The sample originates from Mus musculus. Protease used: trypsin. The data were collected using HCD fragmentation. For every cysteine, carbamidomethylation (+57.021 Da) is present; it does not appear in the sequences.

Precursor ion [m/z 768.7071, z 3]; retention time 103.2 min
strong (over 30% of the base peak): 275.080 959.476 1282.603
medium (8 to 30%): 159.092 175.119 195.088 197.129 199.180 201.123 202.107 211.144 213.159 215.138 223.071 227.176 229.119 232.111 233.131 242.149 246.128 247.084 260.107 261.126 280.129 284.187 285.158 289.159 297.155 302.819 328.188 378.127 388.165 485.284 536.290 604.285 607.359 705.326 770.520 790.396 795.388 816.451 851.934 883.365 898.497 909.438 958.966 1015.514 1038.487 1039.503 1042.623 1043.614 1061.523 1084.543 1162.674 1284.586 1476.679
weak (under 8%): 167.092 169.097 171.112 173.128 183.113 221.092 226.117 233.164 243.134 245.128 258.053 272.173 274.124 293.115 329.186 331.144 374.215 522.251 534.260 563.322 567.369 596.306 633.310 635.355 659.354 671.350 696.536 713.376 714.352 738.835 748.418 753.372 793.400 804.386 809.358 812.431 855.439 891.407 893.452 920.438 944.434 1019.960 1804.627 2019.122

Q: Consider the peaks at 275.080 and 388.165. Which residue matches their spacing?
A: The residue mass of leucine or isoleucine (L/I) is 113.084, which matches the gap of 113.085.

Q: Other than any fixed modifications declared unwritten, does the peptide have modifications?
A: No, nothing to report.

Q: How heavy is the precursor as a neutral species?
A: The calculation (m/z − 1.00728) × 3 returns 2303.099 Da.

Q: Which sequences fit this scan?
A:
- NCLVDLLGHPFFWTWENR: 99%

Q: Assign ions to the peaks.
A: imm. W (159.092), y1 (175.119), a2 (247.084), b2-NH3 (258.053), b2 (275.080), y2 (289.159), LVD internal (328.188), b3 (388.165), y4 (604.285), y5 (705.326), y11^2+ (738.835), y12^2+ (795.388), y13^2+ (851.934), y6 (891.407), y14^2+ (909.438), y15^2+ (958.966), y16^2+ (1015.514), y7 (1038.487), y9 (1282.603), y11 (1476.679)

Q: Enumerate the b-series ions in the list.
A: b2 and b3.